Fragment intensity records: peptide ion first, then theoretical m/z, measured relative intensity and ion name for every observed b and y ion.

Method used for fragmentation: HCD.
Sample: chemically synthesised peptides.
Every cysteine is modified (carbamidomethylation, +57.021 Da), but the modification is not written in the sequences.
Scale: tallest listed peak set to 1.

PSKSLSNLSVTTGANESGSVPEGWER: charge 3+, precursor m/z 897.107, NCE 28
175.119  0.08 <y1>,
185.092  0.03 <b2>,
313.187  0.06 <b3>,
387.182  0.13 <y6²⁺>,
508.743  0.02 <y9²⁺>,
547.262  0.14 <y4>,
600.335  0.03 <b6>,
676.305  0.06 <y5>,
714.378  0.04 <b7>,
773.358  1.00 <y6>,
793.905  0.06 <b16²⁺>,
827.462  0.08 <b8>,
837.421  0.04 <b17²⁺>,
865.931  0.03 <b18²⁺>,
872.426  0.13 <y7>,
888.413  0.03 <y17²⁺>,
909.447  0.02 <b19²⁺>,
914.494  0.06 <b9>,
959.458  0.10 <y8>,
1013.563  0.09 <b10>,
1016.480  0.28 <y9>,
1103.512  0.35 <y10>,
1114.610  0.05 <b11>,
1215.658  0.05 <b12>,
1232.554  0.12 <y11>,
1272.679  0.03 <b13>,
1343.717  0.06 <b14>,
1346.597  0.09 <y12>,
1417.634  0.03 <y13>,
1474.656  0.04 <y14>,
1676.751  0.03 <y16>

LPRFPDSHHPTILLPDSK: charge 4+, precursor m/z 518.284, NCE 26
147.113  0.08 <y1>,
223.616  0.24 <y4²⁺>,
234.145  0.54 <y2>,
280.158  0.02 <y5²⁺>,
349.172  0.02 <y3>,
429.219  0.14 <b11³⁺>,
446.225  1.00 <y4>,
448.914  0.02 <y12³⁺>,
466.914  0.05 <b12³⁺>,
492.292  0.10 <y9²⁺>,
504.609  0.08 <b13³⁺>,
544.275  0.24 <b9²⁺>,
559.309  0.25 <y5>,
629.351  0.02 <y11²⁺>,
643.325  0.27 <b11²⁺>,
653.015  0.43 <y17³⁺>,
672.393  0.19 <y6>,
672.867  0.06 <y12²⁺>,
699.867  0.52 <b12²⁺>,
726.393  0.10 <b6>,
756.410  0.79 <b13²⁺>,
785.477  0.06 <y7>,
812.952  0.14 <b14²⁺>,
950.484  0.06 <b8>,
983.577  0.03 <y9>

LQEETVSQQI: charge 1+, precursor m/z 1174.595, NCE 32
132.102  0.02 <y1>,
242.150  1.00 <b2>,
260.160  0.35 <y2>,
371.193  0.70 <b3>,
388.219  0.07 <y3>,
475.251  0.10 <y4>,
500.235  0.33 <b4>,
574.320  0.05 <y5>,
601.283  0.31 <b5>,
700.351  0.24 <b6>,
787.383  0.09 <b7>,
804.410  0.04 <y7>,
915.442  0.08 <b8>,
1043.500  0.07 <b9>

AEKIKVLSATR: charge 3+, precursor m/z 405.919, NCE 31
175.119  0.11 <y1>,
201.087  0.12 <b2>,
217.622  0.02 <y4²⁺>,
274.164  0.02 <y5²⁺>,
276.167  0.08 <y2>,
285.684  0.02 <b5²⁺>,
329.182  0.06 <b3>,
335.218  0.07 <b6²⁺>,
347.204  0.21 <y3>,
387.745  0.13 <y7²⁺>,
391.760  0.02 <b7²⁺>,
434.236  1.00 <y4>,
442.266  0.14 <b4>,
444.287  0.05 <y8²⁺>,
508.335  0.18 <y9²⁺>,
547.320  0.56 <y5>,
570.361  0.02 <b5>,
572.856  0.05 <y10²⁺>,
646.388  0.32 <y6>,
669.429  0.06 <b6>,
774.483  0.22 <y7>,
887.567  0.10 <y8>

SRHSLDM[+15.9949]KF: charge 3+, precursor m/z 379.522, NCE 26
166.086  0.61 <y1>,
191.103  0.35 <b3²⁺>,
234.619  0.44 <b4²⁺>,
244.140  0.24 <b2>,
278.625  0.02 <y4²⁺>,
291.161  0.19 <b5²⁺>,
294.181  0.24 <y2>,
335.167  0.05 <y5²⁺>,
348.675  1.00 <b6²⁺>,
378.683  0.07 <y6²⁺>,
381.199  0.74 <b3>,
422.193  0.24 <b7²⁺>,
441.217  0.35 <y3>,
447.213  0.03 <y7²⁺>,
468.231  0.59 <b4>,
486.240  0.32 <b8²⁺>,
556.244  0.59 <y4>,
581.315  0.13 <b5>,
669.328  0.15 <y5>,
696.342  0.36 <b6>,
756.360  0.09 <y6>,
843.378  0.11 <b7>

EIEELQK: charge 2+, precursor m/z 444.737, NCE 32
147.113  0.44 <y1>,
243.134  0.12 <b2>,
259.153  0.04 <y4²⁺>,
275.171  0.37 <y2>,
372.177  0.11 <b3>,
380.216  0.01 <y6²⁺>,
388.255  0.49 <y3>,
501.219  0.01 <b4>,
517.298  0.49 <y4>,
646.341  1.00 <y5>,
759.425  0.04 <y6>

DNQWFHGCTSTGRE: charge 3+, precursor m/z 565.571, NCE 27
148.060  0.18 <y1>,
230.077  0.35 <b2>,
231.619  0.04 <y4²⁺>,
275.135  0.05 <y5²⁺>,
325.659  0.02 <y6²⁺>,
358.136  0.23 <b3>,
361.183  0.14 <y3>,
405.674  0.02 <y7²⁺>,
434.185  0.02 <y8²⁺>,
462.231  0.34 <y4>,
502.714  0.74 <y9²⁺>,
544.215  0.05 <b4>,
549.263  0.38 <y5>,
576.249  1.00 <y10²⁺>,
650.310  0.26 <y6>,
669.288  0.98 <y11²⁺>,
733.318  0.44 <y12²⁺>,
810.341  0.07 <y7>,
867.362  0.31 <y8>,
1004.421  0.08 <y9>,
1151.490  0.02 <y10>

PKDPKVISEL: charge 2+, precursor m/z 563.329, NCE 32
132.102  0.30 <y1>,
226.155  0.64 <b2>,
261.145  0.07 <y2>,
333.203  0.06 <b6²⁺>,
341.182  0.66 <b3>,
348.177  0.15 <y3>,
389.745  0.07 <b7²⁺>,
433.261  0.10 <b8²⁺>,
461.261  0.05 <y4>,
497.782  0.31 <b9²⁺>,
514.803  0.16 <y9²⁺>,
560.329  0.04 <y5>,
566.330  0.10 <b5>,
665.398  0.20 <b6>,
688.424  0.05 <y6>,
778.482  0.37 <b7>,
785.477  1.00 <y7>,
865.514  0.15 <b8>,
900.504  0.30 <y8>,
994.557  0.23 <b9>,
1028.599  0.19 <y9>

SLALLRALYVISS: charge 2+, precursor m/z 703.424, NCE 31
106.050  0.06 <y1>,
193.082  0.48 <y2>,
201.123  0.31 <b2>,
272.160  0.09 <b3>,
306.166  0.15 <y3>,
363.237  0.02 <b7²⁺>,
385.245  0.02 <b4>,
405.234  0.03 <y4>,
419.779  0.07 <b8²⁺>,
501.311  0.21 <b9²⁺>,
550.845  0.08 <b10²⁺>,
568.298  0.03 <y5>,
650.903  0.03 <b12²⁺>,
654.430  0.05 <b6>,
725.467  0.06 <b7>,
838.551  0.35 <b8>,
908.520  0.03 <y8>,
1001.614  0.60 <b9>,
1021.604  0.04 <y9>,
1100.683  1.00 <b10>,
1134.688  0.02 <y10>,
1205.725  0.04 <y11>,
1213.767  0.30 <b11>

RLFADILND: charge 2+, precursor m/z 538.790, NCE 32
134.045  0.03 <y1>,
248.088  0.31 <y2>,
270.192  0.01 <b2>,
361.172  0.03 <y3>,
417.261  0.02 <b3>,
488.298  0.04 <b4>,
603.325  0.97 <b5>,
716.409  1.00 <b6>,
829.493  0.55 <b7>,
920.472  0.02 <y8>,
943.536  0.03 <b8>

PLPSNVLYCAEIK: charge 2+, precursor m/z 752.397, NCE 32
147.113  0.15 <y1>,
211.144  0.36 <b2>,
260.197  0.20 <y2>,
308.197  0.01 <b3>,
389.239  0.04 <y3>,
460.277  0.11 <y4>,
608.340  0.02 <b6>,
620.307  0.33 <y5>,
647.329  0.53 <y11²⁺>,
703.871  0.07 <y12²⁺>,
783.371  0.65 <y6>,
896.455  0.84 <y7>,
995.523  0.22 <y8>,
1109.566  0.31 <y9>,
1196.598  0.45 <y10>,
1293.651  1.00 <y11>

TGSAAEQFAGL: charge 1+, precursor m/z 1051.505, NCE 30
159.076  0.10 <b2>,
189.123  0.23 <y2>,
246.108  0.27 <b3>,
260.160  0.22 <y3>,
317.146  0.30 <b4>,
388.183  0.79 <b5>,
407.229  0.22 <y4>,
517.225  0.61 <b6>,
535.287  0.24 <y5>,
645.284  1.00 <b7>,
792.352  0.70 <b8>,
863.389  0.40 <b9>,
920.411  0.13 <b10>

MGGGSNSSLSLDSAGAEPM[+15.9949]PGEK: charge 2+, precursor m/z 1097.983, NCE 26
430.230  0.87 <y4>,
504.187  0.09 <b6>,
674.318  1.00 <y6>,
791.335  0.15 <b9>,
803.360  0.29 <y7>,
874.398  0.11 <y8>,
931.419  0.52 <y9>,
1002.456  0.17 <y10>,
1032.463  0.10 <y22²⁺>,
1089.488  0.60 <y11>,
1106.478  0.12 <b12>,
1204.515  0.56 <y12>,
1264.547  0.11 <b14>,
1317.599  0.26 <y13>,
1404.631  0.75 <y14>,
1517.715  0.27 <y15>,
1521.649  0.17 <b17>,
1604.747  0.22 <y16>,
1691.779  0.16 <y17>,
1765.737  0.14 <b19>

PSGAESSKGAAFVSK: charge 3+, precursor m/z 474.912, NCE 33
147.113  0.28 <y1>,
185.092  0.17 <b2>,
234.145  0.73 <y2>,
242.114  0.08 <b3>,
313.151  0.13 <b4>,
333.213  0.18 <y3>,
401.190  0.02 <b9²⁺>,
404.240  0.07 <y8²⁺>,
436.709  0.02 <b10²⁺>,
442.193  0.14 <b5>,
447.756  0.03 <y9²⁺>,
472.228  0.04 <b11²⁺>,
480.282  0.12 <y4>,
491.272  0.13 <y10²⁺>,
529.225  0.06 <b6>,
545.762  0.05 <b12²⁺>,
551.319  0.13 <y5>,
555.793  0.10 <y11²⁺>,
591.312  0.09 <y12²⁺>,
595.296  0.01 <b13²⁺>,
616.257  0.03 <b7>,
619.822  0.35 <y13²⁺>,
622.356  0.08 <y6>,
663.338  1.00 <y14²⁺>,
679.377  0.63 <y7>,
744.352  0.03 <b8>,
801.374  0.02 <b9>,
807.472  0.12 <y8>,
872.411  0.02 <b10>,
894.504  0.11 <y9>,
943.448  0.04 <b11>,
981.536  0.15 <y10>,
1090.516  0.04 <b12>,
1110.579  0.04 <y11>